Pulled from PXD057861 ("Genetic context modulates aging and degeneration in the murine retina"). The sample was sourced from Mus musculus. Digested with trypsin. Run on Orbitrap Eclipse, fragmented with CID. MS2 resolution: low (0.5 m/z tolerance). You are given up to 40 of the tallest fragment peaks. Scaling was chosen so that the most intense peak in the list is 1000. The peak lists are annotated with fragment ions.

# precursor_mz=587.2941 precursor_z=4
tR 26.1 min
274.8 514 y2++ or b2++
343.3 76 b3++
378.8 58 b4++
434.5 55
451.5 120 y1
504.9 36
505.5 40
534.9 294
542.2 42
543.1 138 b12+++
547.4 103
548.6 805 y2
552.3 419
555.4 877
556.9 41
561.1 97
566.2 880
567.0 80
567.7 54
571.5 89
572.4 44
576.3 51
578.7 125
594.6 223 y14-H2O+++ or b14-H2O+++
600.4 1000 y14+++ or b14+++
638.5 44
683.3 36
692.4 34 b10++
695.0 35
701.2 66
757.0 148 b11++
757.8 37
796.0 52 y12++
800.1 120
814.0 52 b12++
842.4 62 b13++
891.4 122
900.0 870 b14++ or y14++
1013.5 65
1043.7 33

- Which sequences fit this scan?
  [TMTpro]-ENHAGRPDDSENGDPK[TMTpro], probability 0.99

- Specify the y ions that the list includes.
  y1, y2 and y12.

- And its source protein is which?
  480-kDa ankyrinG (Ank3, W6PPR4), residues 2869 to 2884.